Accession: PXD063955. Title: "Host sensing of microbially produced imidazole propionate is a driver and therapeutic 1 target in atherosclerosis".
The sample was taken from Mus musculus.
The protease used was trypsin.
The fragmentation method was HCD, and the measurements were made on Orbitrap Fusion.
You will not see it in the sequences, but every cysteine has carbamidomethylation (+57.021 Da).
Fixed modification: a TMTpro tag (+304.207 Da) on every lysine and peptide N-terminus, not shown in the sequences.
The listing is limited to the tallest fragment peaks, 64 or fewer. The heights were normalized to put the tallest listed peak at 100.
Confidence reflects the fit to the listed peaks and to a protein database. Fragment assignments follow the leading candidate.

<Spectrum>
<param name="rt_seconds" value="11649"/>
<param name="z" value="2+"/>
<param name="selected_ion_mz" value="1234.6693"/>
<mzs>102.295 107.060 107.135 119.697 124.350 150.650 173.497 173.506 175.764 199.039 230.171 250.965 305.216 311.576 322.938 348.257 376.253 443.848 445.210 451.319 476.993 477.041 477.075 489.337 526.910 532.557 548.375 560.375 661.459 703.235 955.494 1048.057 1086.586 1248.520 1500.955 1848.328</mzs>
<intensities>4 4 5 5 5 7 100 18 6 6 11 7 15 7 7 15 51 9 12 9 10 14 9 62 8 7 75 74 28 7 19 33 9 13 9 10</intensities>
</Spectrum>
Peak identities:
451.32: y1 +K
548.38: y2 +P
661.46: y3 +L
376.25: b1 +A
489.34: b2 +I
560.38: b3 +A
348.26: a1
445.21: internal PPYS
305.22: cleaved tag
ID: AIAPPYSLCQTGEDLPK
Match confidence: 0.90
Error: -1.5 ppm
Backbone bonds with an ion: 6 of 16
Measured neutral mass: 2467.324 Da